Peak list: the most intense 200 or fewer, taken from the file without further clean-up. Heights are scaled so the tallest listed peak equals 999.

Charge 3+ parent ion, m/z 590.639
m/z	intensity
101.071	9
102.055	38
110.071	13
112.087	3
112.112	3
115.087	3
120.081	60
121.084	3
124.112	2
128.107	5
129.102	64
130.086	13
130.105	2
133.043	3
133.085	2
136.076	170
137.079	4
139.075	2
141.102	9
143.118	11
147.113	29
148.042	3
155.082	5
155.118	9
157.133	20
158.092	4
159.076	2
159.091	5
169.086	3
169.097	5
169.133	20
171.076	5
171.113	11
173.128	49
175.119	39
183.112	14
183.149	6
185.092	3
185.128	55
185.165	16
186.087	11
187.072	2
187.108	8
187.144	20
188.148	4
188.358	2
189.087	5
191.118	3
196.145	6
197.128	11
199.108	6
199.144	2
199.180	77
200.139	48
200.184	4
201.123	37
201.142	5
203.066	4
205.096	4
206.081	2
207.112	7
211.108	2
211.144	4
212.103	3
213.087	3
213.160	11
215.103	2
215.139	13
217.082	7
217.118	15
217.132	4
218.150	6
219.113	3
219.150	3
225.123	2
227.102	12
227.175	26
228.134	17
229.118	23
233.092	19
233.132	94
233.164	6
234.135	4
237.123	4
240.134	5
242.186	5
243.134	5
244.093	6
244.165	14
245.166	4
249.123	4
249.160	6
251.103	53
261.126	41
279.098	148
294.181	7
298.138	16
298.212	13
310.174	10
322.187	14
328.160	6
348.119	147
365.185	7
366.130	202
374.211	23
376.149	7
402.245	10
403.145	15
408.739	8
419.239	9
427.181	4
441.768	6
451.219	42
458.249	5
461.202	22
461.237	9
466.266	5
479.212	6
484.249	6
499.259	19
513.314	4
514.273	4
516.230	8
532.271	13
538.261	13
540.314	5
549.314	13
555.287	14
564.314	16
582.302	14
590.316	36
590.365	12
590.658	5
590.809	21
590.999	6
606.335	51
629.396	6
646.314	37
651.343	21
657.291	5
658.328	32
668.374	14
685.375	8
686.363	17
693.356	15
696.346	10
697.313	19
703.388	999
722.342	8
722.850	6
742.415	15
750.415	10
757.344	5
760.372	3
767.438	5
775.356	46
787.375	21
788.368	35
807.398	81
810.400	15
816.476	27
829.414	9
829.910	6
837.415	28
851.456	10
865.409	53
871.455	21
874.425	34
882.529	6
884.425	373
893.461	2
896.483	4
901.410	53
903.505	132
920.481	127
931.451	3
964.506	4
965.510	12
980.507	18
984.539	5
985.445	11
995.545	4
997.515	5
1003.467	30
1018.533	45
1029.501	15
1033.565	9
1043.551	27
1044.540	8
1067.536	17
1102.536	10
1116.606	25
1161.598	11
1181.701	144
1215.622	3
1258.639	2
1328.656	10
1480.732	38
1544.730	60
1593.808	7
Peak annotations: 129.102: y_1-H2O | 200.139: a_2 | 775.356: y_7 | 102.055: immonium E | 646.314: y_6 | 201.123: y_2-NH3 | 874.425: y_8 | 1003.467: y_9 | 147.113: y_1 | 651.343: b_7-NH3 | 228.134: b_2 | 668.374: b_7 | 555.287: b_6 | 538.261: b_6-NH3 | 532.271: y_5 | 130.086: y_1-NH3 | 750.415: b_8-NH3 | 1102.536: y_10 | 101.071: immonium Q | 461.237: y_4 | 484.249: b_5 | 218.150: y_2 | 767.438: b_8 | 201.142: a_2 M+1 | 757.344: y_7-H2O | 896.483: b_9 | 995.545: b_10 | 1215.622: y_11 | 211.108: b_2-NH3 | 130.105: y_1-H2O M+1
Call: NIGQAALVEVENADQAK [90%]
Modified residues: none
Monoisotopic mass: 1768.8955 Da
Share of listed intensity explained: 10%
Neutral mass: 1768.895 Da
Order not shown by the fragments: N1-I2, G3-A5, D14-Q15

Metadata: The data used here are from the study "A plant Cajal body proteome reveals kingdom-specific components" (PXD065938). This sample is of Nicotiana benthamiana origin. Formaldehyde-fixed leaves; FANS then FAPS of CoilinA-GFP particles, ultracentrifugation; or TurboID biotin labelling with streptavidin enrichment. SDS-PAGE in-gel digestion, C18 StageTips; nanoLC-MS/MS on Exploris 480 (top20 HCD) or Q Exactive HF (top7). Sample conditions: material: leaf nuclear fractions and isolated Cajal bodies; extract: fluorescence-activated sorted nuclei and particles, crosslink reversed; method: label-free, Orbitrap Exploris 480, top20 HCD; pooled peak list. Cleavage enzyme: trypsin. These are deconvoluted peaks, so an ion of higher charge, the precursor included, can appear at its 1+ m/z.